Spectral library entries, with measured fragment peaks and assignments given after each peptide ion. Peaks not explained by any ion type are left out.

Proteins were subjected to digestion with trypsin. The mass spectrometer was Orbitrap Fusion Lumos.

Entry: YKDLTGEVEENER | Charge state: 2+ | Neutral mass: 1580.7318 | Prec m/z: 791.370
mass/charge,int,Annotation
112.087,0.03,immonium R-NH3
136.075,0.07,immonium Y
157.108,0.04,y1-H2O
158.092,0.08,y1-NH3
175.119,1.00,y1
286.153,0.04,y2-H2O
287.133,0.19,y2-NH3
292.166,0.11,b2
304.163,0.12,y2
407.192,0.09,b3
709.836,0.05,y12++
775.359,0.10,y6
961.423,0.45,y8
1062.464,0.47,y9
1175.554,0.20,y10
1290.585,0.46,y11
P(correct): 99%

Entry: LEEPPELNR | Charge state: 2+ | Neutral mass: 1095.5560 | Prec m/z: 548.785
mass/charge,int,Annotation
102.055,0.03,immonium E
175.119,0.04,y1
199.107,0.02,internal EP-CO
209.092,0.03,internal EP-H2O
215.139,0.22,a2
227.101,0.03,internal EP
243.134,0.20,b2
259.091,0.01,internal EE
289.161,0.03,y2
372.172,0.03,b3
402.247,0.04,y3
531.290,0.06,y4
628.340,0.43,y5
708.365,0.02,y6-NH3
725.393,1.00,y6
836.426,0.05,y7-H2O
854.437,0.17,y7
965.471,0.01,y8-H2O
983.476,0.05,y8
P(correct): 99%

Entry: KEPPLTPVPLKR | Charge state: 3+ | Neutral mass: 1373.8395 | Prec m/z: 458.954
mass/charge,int,Annotation
175.119,0.27,y1
240.134,0.15,b2-H2O
258.144,0.37,b2
308.197,0.06,internal PPL
312.190,0.05,internal PLT
355.198,0.06,b3
409.244,0.07,internal PPLT
416.297,0.05,y3
452.251,0.08,b4
496.325,0.06,y4-NH3
513.350,1.00,y4
559.355,0.06,y10++
565.336,0.19,b5
612.422,0.05,y5
648.369,0.26,b6-H2O
709.471,0.47,y6
810.512,0.05,y7
P(correct): 99%

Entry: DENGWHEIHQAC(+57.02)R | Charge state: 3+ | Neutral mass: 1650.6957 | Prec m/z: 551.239
mass/charge,int,Annotation
102.055,0.11,immonium E
110.071,0.54,immonium H
159.092,0.21,immonium W
175.119,1.00,y1
217.081,0.60,a2
245.076,0.20,b2
335.150,0.10,y2
406.185,0.32,y3
517.222,0.11,y4-NH3
534.244,0.85,y4
671.302,0.86,y5
695.309,0.17,y11-H2O++
784.389,0.49,y6
895.418,0.11,y7-H2O
913.431,0.55,y7
1050.487,1.00,y8
1293.589,0.24,y10
1390.604,0.20,y11-NH3
P(correct): 99%

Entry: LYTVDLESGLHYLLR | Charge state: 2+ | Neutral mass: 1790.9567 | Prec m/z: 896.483
mass/charge,int,Annotation
136.075,0.20,immonium Y
173.128,0.15,internal TV-CO
175.119,0.18,y1
201.123,0.09,internal TV
249.159,0.44,a2
265.117,0.06,internal YT
277.154,0.43,b2
288.202,0.11,y2
316.151,0.19,internal TVD
360.191,0.30,b3-H2O
378.203,0.24,b3
401.288,0.10,y3
459.260,0.05,b4-H2O
479.212,0.07,internal YTVD
564.349,0.18,y4
574.285,0.09,b5-H2O
701.410,0.21,y5
814.485,0.07,y6
871.509,0.28,y7
958.546,0.73,y8
1087.584,0.70,y9
1200.678,0.09,y10
1315.699,1.00,y11
1414.764,0.30,y12
1515.813,0.34,y13
P(correct): 99%